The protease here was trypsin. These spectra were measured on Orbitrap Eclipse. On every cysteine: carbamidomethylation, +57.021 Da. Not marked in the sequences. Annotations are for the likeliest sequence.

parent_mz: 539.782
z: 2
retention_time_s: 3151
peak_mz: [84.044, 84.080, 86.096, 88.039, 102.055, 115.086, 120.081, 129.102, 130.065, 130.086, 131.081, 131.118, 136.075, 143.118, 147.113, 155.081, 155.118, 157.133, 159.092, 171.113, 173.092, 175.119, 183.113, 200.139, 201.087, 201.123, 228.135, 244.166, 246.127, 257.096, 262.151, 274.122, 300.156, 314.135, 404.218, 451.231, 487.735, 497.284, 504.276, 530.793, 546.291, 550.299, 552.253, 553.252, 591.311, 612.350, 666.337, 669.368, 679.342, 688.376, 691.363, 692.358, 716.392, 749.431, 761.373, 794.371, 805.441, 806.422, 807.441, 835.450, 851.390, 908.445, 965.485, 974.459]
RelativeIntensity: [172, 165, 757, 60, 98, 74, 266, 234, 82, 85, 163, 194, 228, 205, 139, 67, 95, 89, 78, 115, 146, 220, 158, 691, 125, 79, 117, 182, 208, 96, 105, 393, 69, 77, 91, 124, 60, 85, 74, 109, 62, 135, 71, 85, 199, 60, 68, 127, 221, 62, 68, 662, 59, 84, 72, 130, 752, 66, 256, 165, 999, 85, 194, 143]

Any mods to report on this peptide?
None.

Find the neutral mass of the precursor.
1077.549 Da, which is the difference m/z − 1.00728 multiplied by 2.

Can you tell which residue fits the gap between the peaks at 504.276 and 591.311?
Here the gap is 87.035, a match for serine (S) with its residue mass of 87.032.

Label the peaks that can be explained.
175.119	y1
262.151	y2
504.276	y4
591.311	y5
692.358	y6
805.441	y7
274.122	b2
688.376	b6
246.127	a2
84.044	imm E-H2O
86.096	imm L/I
102.055	imm E

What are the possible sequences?
LCITSLESR
Estimated probability: 99%
Probably co-isolated: NLGDEVFER (2+, m/z 539.76): b2 228.135, y3 451.231, y4 550.299, y5 679.342, y6 794.371, y7 851.390